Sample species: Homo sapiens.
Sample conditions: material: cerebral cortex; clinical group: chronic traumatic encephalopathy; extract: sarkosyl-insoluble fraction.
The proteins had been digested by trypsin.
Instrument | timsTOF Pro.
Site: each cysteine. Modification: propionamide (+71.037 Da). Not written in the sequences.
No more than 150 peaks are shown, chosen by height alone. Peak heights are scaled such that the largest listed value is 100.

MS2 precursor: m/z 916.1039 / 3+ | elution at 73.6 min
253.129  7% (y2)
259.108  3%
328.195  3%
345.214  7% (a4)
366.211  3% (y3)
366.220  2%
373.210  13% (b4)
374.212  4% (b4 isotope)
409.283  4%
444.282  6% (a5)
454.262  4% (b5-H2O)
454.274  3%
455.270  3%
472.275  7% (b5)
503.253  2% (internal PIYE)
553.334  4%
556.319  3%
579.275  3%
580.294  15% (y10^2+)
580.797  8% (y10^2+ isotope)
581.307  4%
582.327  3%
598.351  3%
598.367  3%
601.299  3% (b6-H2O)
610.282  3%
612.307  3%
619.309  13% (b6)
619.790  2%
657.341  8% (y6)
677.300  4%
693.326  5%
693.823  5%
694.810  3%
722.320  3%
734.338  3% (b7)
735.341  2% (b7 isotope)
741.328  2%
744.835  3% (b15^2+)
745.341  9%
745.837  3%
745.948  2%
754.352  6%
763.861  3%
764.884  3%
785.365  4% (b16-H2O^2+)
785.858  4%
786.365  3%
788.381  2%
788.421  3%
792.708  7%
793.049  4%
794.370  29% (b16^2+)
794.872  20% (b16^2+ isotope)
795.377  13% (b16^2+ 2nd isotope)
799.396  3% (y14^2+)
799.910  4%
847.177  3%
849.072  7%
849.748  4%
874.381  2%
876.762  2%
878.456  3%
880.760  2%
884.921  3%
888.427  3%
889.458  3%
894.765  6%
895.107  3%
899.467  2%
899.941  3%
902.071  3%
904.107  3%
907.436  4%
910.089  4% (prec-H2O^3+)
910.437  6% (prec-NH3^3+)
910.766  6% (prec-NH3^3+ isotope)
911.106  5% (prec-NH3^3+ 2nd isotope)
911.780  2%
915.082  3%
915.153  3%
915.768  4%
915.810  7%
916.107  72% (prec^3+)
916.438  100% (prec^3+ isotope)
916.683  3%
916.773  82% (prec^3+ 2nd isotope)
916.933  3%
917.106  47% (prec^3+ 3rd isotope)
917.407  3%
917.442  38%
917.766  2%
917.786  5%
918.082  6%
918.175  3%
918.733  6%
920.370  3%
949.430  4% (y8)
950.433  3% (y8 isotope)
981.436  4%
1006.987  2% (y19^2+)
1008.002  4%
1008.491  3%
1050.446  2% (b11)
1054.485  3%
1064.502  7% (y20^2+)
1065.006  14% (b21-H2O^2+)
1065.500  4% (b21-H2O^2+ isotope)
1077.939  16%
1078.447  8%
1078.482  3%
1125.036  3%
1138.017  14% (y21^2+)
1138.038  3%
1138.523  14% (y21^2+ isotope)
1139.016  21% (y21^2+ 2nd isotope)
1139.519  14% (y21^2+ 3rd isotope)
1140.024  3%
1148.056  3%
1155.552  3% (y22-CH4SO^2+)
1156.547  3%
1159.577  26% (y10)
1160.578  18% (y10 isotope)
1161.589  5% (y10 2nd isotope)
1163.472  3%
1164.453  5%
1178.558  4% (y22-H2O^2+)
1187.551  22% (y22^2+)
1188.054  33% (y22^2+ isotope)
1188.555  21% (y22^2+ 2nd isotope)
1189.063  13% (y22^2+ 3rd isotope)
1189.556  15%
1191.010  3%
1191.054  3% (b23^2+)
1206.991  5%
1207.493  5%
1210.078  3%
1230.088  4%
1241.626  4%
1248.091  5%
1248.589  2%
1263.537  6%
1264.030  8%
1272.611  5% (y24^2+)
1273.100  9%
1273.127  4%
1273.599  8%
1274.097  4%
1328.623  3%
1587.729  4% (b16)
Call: TTGIVM(+15.99)DSGDGVTHTVPIYEGYALPH 99%
Mods: oxidation on M6; Chemical formula: C121H184N30O41S; Calculated mass: 2745.2956 Da; Error: -2.1 ppm; Intensity explained: 64%; Cleavages seen: 13 of 25; Observed mass: 2745.290 Da; Order taken from the database: G3-I4, S8-G11, T13-T15, P17-I18, Y19-E20, G21-A23, P25-H26